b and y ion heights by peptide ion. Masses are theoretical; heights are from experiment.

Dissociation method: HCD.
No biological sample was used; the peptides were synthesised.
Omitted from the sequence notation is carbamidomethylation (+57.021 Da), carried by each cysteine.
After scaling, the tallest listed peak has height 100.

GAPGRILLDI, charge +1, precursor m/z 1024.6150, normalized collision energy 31
226.119 1 b3
439.241 15 b5
552.325 4 b6
665.409 4 b7
742.482 1 y6
778.493 9 b8
893.520 100 b9
896.556 8 y8
967.594 2 y9

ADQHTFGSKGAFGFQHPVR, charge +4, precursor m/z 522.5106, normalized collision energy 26
175.119 16 y1
186.124 9 y3^2
187.071 13 b2
254.653 8 y4^2
315.130 10 b3
371.240 100 y3
420.727 10 y7^2
444.239 14 y12^3
452.189 8 b4
463.246 11 y13^3
494.262 30 y8^2
508.299 33 y4
512.269 14 y14^3
545.951 26 y15^3
558.291 66 y10^2
572.934 27 b16^3
591.638 55 y16^3
624.294 8 b12^2
634.324 28 y17^3
636.358 9 y5
652.805 17 b13^2
672.666 26 y18^3
726.339 27 b14^2
757.326 11 b7
790.368 34 b15^2
818.423 13 y15^2

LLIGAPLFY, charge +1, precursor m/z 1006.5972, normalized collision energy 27
182.081 1 y1
227.175 5 b2
329.150 33 y2
340.259 1 b3
397.281 3 b4
442.234 3 y3
468.318 10 b5
539.286 100 y4
565.371 11 b6
610.324 6 y5
667.345 2 y6
678.455 6 b7
780.429 4 y7
825.523 6 b8
893.513 1 y8

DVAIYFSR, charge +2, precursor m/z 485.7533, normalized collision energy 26
175.119 2 y1
215.103 48 b2
262.151 3 y2
286.140 42 b3
286.645 2 y4^2
343.187 1 y5^2
378.706 1 y6^2
399.224 4 b4
409.219 14 y3
572.283 76 y4
685.367 38 y5
756.404 100 y6

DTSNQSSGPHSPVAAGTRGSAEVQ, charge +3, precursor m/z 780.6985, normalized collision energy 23
147.076 80 y1
217.082 12 b2
246.145 25 y2
304.114 1 b3
375.187 2 y3
418.157 3 b4
446.225 1 y4
452.728 1 y9^2
488.246 1 y10^2
523.765 1 y11^2
546.215 6 b5
590.278 1 y6
621.826 3 y13^2
633.247 2 b6
647.787 4 b13^2
683.305 6 b14^2
718.824 5 b15^2
782.397 4 y16^2
810.908 10 y17^2
847.427 2 y8
854.424 11 y18^2
875.909 3 b18^2
897.940 25 y19^2
904.448 10 y9
947.936 4 b20^2
961.969 9 y20^2
975.485 8 y10
983.454 8 b21^2
1011.413 1 b10
1018.991 11 y21^2
1046.522 9 y11
1047.975 73 b22^2
1062.507 23 y22^2
1097.510 100 b23^2
1242.644 2 y13
1294.566 1 b13

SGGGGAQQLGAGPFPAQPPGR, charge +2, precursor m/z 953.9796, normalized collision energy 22
175.119 2 y1
329.193 6 y3
387.162 3 b6
426.246 100 y4
515.221 5 b7
554.305 6 y5
643.279 10 b8
722.394 33 y7
756.363 16 b9
760.902 4 y15^2
813.385 4 b10
884.422 19 b11
941.444 6 b12
966.516 14 y9
1023.537 30 y10
1094.574 9 y11
1151.596 36 y12
1185.565 15 b14
1264.680 11 y13
1353.655 6 b16
1392.738 6 y14
1481.713 39 b17